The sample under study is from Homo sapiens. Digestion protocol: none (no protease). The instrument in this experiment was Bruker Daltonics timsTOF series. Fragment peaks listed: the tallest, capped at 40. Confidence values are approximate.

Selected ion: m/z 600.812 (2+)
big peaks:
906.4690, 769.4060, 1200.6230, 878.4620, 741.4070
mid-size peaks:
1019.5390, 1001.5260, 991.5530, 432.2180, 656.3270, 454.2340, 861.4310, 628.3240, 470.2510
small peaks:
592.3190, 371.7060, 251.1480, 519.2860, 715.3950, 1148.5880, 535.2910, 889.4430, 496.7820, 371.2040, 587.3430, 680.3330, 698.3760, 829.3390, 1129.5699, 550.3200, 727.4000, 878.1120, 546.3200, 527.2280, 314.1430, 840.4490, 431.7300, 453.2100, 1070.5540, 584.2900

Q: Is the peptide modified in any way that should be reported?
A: Negative.

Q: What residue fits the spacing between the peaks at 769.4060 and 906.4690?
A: A residue mass of 137.0589, that of histidine (H), matches the observed gap of 137.0630.

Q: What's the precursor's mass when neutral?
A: It is 1199.609 Da, since (m/z − 1.00728) × 2 gives that value.

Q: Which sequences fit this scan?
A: AQNRWLHIY
Match probability: 0.99

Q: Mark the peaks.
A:
- int(LH), 251.1480
- b3, 314.1430
- y3, 432.2180
- b4-NH3, 453.2100
- b4, 470.2510
- precursor-NH3++, 592.3190
- a5, 628.3240
- b5, 656.3270
- a6, 741.4070
- b6, 769.4060
- a7, 878.4620
- b7-NH3, 889.4430
- b7, 906.4690
- a8, 991.5530
- y7, 1001.5260
- b8, 1019.5390
- y8, 1129.5699
- precursor, 1200.6230

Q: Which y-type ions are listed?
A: y3, y7 and y8.

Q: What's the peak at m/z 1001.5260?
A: The peak at m/z 1001.5260 is assigned to y7, which represents the last 7 residues (NRWLHIY), charge 1+.

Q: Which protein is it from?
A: WD repeat-containing protein 46 (WDR46, O15213), residues 254 to 262.

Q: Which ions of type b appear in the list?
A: b3, b4, b5, b6, b7 and b8.